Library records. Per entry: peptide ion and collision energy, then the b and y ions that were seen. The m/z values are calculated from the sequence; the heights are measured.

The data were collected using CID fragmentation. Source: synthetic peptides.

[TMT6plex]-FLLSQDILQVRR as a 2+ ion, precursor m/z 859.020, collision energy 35
331.220 5 y2
377.239 25 b1
392.761 2 y6 2+
490.323 25 b2
514.304 2 y8 2+
557.820 7 y9 2+
558.347 5 y4
603.407 11 b3
614.362 3 y10 2+
670.904 11 y11 2+
671.431 20 y5
690.439 5 b4
771.964 36 b11 2+
784.515 79 y6
818.497 10 b5
899.542 8 y7
933.524 100 b6
1027.601 8 y8
1046.608 8 b7
1114.633 8 y9
1159.692 15 b8
1227.717 5 y10
1287.751 5 b9
1340.801 48 y11
1386.819 11 b10
1542.921 48 b11

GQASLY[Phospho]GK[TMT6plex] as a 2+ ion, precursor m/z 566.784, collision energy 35
186.087 11 b2
257.124 18 b3
344.156 12 b4
376.276 36 y1
395.209 17 y4 2+
433.297 58 y2
438.725 56 y5 2+
457.241 21 b5
474.244 78 y6 2+
538.273 16 y7 2+
676.327 100 y3
700.270 20 b6
757.292 6 b7
789.411 44 y4
876.443 57 y5
947.480 9 y6

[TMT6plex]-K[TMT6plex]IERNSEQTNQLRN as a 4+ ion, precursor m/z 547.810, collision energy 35
289.162 9 y2
294.218 9 b1 2+
329.223 12 b4 3+
350.760 9 b2 2+
367.238 9 b5 3+
373.201 5 y6 2+
396.248 14 b6 3+
402.246 26 y3
415.281 23 b3 2+
437.230 5 y7 2+
439.263 77 b7 3+
453.896 7 y11 3+
481.949 70 b8 3+
493.332 9 b4 2+
496.910 7 y12 3+
501.752 12 y8 2+
515.631 79 b9 3+
530.305 56 y4
534.605 19 y13 3+
553.646 30 b10 3+
587.428 28 b1
593.869 5 b6 2+
596.332 100 b11 3+
602.289 7 y10 2+
634.027 28 b12 3+
644.347 44 y5
658.390 30 b7 2+
680.340 16 y11 2+
686.060 7 b13 3+
700.512 5 b2
722.420 21 b8 2+
744.861 5 y12 2+
745.395 33 y6
772.943 7 b9 2+
801.403 14 y13 2+
829.555 12 b3
873.454 21 y7
893.994 14 b11 2+
1002.496 2 y8
1089.528 2 y9

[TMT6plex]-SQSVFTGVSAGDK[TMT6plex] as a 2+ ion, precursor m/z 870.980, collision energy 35
317.202 7 b1
376.276 100 y1
445.261 17 b2
491.303 9 y2
532.293 32 b3
548.324 24 y3
619.361 21 y4
631.361 50 b4
706.393 55 y5
778.430 43 b5
805.462 11 y6
879.477 17 b6
936.499 19 b7
963.531 37 y8
1035.567 41 b8
1110.599 56 y9
1122.599 15 b9
1193.636 7 b10
1209.668 13 y10
1250.658 5 b11
1296.700 15 y11
1365.685 71 b12
1424.758 5 y12

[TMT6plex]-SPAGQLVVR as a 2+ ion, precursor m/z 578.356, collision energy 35
175.119 8 y1
274.187 2 y2
317.202 37 b1
336.214 1 y6 2+
373.256 2 y3
420.259 3 y8 2+
485.292 9 b3
486.340 5 y4
542.314 5 b4
614.398 2 y5
670.372 34 b5
671.420 18 y6
742.457 5 y7
783.456 29 b6
839.510 100 y8
882.525 29 b7
981.593 22 b8

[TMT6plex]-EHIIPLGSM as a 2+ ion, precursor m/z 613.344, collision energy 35
361.724 3 b4 2+
410.250 4 b5 2+
466.792 7 b6 2+
495.303 6 b7 2+
496.272 7 b2
504.249 72 y5
538.819 8 b8 2+
722.440 100 b4
932.577 2 b6
989.598 1 b7

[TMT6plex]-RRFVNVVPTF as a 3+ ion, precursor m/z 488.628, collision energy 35
166.086 9 y1
267.134 2 y2
364.187 18 y3
451.780 3 b5 2+
463.255 1 y4
501.314 8 b6 2+
542.372 4 b2
550.848 100 b7 2+
599.375 2 b8 2+
649.898 74 b9 2+

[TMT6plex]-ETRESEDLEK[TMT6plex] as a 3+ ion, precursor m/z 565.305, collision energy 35
308.684 3 b3 2+
359.213 14 b1
367.218 1 y4 2+
373.206 3 b4 2+
376.276 21 y1
416.722 3 b5 2+
431.740 1 y5 2+
460.260 4 b2
475.256 2 y6 2+
481.243 12 b6 2+
505.318 19 y2
538.757 100 b7 2+
539.777 28 y7 2+
595.299 5 b8 2+
616.362 1 b3
618.402 61 y3
659.820 11 b9 2+
668.351 32 y9 2+
733.429 13 y4
745.404 2 b4
862.472 1 y5
949.504 2 y6
1076.506 3 b7
1078.547 1 y7

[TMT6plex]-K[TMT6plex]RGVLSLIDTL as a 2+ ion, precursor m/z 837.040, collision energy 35
506.855 3 b5 2+
550.371 5 b6 2+
606.913 8 b7 2+
663.455 11 b8 2+
720.969 100 b9 2+
743.529 1 b2
771.493 17 b10 2+
1012.703 1 b5

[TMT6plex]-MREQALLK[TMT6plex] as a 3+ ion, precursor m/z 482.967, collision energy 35
245.184 1 y2 2+
259.160 4 b2 2+
323.681 7 b3 2+
361.211 3 b1
376.276 34 y1
387.710 14 b4 2+
401.273 1 y5 2+
423.229 13 b5 2+
465.795 10 y6 2+
489.360 32 y2
517.312 2 b2
536.313 11 b7 2+
543.845 3 y7 2+
602.444 16 y3
646.354 100 b3
673.481 8 y4
774.413 1 b4
801.540 3 y5
845.450 2 b5
930.582 2 y6
958.534 2 b6
1071.618 3 b7